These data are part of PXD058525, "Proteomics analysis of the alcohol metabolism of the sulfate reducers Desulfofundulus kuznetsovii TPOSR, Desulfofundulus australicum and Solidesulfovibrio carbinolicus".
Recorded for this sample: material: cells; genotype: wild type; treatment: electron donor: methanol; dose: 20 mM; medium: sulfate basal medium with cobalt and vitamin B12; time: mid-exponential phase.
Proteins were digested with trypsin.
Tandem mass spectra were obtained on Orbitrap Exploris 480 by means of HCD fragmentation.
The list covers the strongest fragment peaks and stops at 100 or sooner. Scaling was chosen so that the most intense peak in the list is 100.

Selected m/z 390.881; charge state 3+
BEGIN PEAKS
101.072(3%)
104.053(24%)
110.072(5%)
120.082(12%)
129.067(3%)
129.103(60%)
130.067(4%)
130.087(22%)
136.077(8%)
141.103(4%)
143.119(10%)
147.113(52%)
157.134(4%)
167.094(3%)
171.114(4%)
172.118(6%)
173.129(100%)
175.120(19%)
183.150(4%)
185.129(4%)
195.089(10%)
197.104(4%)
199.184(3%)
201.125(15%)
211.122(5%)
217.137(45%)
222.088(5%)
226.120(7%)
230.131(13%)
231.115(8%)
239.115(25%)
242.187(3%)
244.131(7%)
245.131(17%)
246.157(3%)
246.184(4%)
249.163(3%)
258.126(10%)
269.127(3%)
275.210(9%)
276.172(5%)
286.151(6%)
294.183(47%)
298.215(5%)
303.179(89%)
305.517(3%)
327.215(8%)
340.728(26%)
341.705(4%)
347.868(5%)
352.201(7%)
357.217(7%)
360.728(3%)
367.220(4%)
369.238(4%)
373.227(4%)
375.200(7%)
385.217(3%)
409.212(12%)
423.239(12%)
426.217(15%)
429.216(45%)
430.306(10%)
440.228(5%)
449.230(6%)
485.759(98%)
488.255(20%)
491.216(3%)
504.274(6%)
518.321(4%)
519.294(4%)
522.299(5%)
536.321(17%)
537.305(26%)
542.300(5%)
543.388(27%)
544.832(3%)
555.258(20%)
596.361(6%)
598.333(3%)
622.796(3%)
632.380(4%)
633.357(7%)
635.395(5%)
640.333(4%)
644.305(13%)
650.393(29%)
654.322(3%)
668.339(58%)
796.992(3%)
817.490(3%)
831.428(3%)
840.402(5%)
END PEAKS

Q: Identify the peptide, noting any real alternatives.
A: SLIGRPEDQR
Chance of being right: 99%

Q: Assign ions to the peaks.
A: 101.072 -> immonium Q, 173.129 -> a2, 175.120 -> y1, 201.125 -> b2, 286.151 -> y2-17, 303.179 -> y2, 327.215 -> IGR internal, 426.217 -> b8-17^2, 429.216 -> y7^2, 440.228 -> GRPE internal, 485.759 -> y8^2, 542.300 -> y9^2, 644.305 -> y5, 840.402 -> y7-17
Looks chimeric with: THIALVK, 2+, precursor 391.25. Ions: 147.113 -> y1, 239.115 -> b2, 246.184 -> y2, 352.201 -> b3, 423.239 -> b4, 430.306 -> y4, 536.321 -> b5, 543.388 -> y5, 635.395 -> b6